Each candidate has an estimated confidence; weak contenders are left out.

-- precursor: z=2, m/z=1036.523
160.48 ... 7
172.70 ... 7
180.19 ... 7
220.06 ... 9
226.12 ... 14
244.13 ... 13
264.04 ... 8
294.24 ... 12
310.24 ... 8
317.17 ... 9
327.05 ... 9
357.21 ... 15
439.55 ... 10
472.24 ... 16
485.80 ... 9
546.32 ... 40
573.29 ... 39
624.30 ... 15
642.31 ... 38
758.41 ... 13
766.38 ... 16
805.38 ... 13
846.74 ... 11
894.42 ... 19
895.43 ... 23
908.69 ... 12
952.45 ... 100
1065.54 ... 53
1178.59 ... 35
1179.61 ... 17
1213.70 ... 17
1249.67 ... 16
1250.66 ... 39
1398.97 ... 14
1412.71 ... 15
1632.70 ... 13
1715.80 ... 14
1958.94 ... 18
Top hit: (carb)-TVLDTSYALIGETVNNYR [99%]
Bond coverage: 11 of 17
Protein match: Centromere protein C (CENPC, Q03188)
Measured neutral mass: 2071.031 Da
Order not shown by the fragments: T1-V2, T13-R18
Assignments: 766.38 y6, 895.43 y7, 952.45 y8, 1065.54 y9, 1178.59 y10, 1249.67 y11, 1412.71 y12, 1715.80 y15, 244.13 b2, 357.21 b3, 472.24 b4, 573.29 b5, 894.42 b8, 226.12 b2-18, 642.31 b6-18, 805.38 b7-18

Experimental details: Source species: Homo sapiens. Conditions of this sample: strain: U2OS; treatment: hydroxyurea; time: 24 h; extract: His10-SUMO-2 conjugate purification (denaturing). enzyme=trypsin. How were the ions fragmented? By HCD.